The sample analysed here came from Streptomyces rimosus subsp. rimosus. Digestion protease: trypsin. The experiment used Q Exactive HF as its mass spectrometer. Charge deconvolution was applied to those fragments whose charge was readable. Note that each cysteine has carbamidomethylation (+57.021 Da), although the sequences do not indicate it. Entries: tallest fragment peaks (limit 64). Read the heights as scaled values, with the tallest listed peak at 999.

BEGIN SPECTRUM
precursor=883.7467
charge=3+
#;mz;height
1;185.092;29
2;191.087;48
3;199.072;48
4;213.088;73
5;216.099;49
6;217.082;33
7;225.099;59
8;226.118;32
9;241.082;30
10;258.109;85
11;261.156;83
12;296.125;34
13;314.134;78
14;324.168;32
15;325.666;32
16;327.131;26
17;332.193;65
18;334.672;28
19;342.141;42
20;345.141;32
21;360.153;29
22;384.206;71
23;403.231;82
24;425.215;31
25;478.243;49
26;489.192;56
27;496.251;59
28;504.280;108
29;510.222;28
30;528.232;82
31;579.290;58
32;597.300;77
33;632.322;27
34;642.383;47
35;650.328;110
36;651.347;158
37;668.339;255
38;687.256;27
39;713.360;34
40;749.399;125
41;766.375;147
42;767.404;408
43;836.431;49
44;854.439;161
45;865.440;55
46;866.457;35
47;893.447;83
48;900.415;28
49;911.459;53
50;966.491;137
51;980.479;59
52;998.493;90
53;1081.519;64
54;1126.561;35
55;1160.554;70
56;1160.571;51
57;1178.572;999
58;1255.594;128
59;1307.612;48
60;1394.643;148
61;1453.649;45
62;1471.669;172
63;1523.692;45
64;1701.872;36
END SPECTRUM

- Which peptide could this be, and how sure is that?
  {"HSVTATAVSGSQESEPDTVDFTAANK": "high, 99%"}

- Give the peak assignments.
  1178.572: y11, 767.404: b8, 668.339: b7, 1471.669: b15, 854.439: b9, 651.347: y6, 1394.643: y13, 766.375: y7, 966.491: y9, 1255.594: b13, 749.399: b8-H2O, 650.328: b7-H2O, 504.280: y5, 998.493: b11, 258.109: internal QE, 261.156: y2, 893.447: b10-H2O, 528.232: internal PDTVD, 403.231: y4, 314.134: internal SEP, 597.300: b6, 213.088: internal PD, 384.206: b8²⁺, 1160.554: y11-H2O, 332.193: y3, 1081.519: y10, 225.099: b2, 496.251: b5, 980.479: b11-H2O, 579.290: b6-H2O, 865.440: y8, 911.459: b10, 478.243: b5-H2O, 216.099: internal SQ, 836.431: b9-H2O, 1307.612: y12, 199.072: internal ES-H2O, 1523.692: y14, 1453.649: b15-H2O, 1126.561: b12, 296.125: internal SEP-H2O, 217.082: internal ES, 345.141: internal SQE, 324.168: b3, 325.666: b7-H2O²⁺, 425.215: b4, 185.092: internal PD-CO, 360.153: internal SGSQ, 334.672: b7²⁺, 327.131: internal SQE-H2O

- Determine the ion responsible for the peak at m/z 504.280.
  What appears at m/z 504.280 is y5, namely the last 5 residues (TAANK), charge 1+.

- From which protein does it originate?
  Bacterial Ig-like domain-containing protein (SRIMR7_37195, A0ABY3ZBY2), residues 288 to 313.

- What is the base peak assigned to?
  The ion observed at m/z 1178.572 is y11. It represents the last 11 residues (PDTVDFTAANK), charge 1+.